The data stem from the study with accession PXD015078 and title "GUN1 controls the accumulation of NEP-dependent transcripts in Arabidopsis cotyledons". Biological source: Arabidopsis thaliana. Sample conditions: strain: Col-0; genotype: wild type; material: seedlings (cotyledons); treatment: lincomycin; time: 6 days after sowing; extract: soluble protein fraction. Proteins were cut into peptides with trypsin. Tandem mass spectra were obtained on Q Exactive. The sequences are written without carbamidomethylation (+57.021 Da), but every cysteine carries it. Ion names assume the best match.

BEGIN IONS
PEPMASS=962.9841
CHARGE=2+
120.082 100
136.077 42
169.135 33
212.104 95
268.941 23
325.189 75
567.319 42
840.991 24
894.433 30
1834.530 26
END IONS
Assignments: -
First choice: no confident match
Observed mass: 1923.954 Da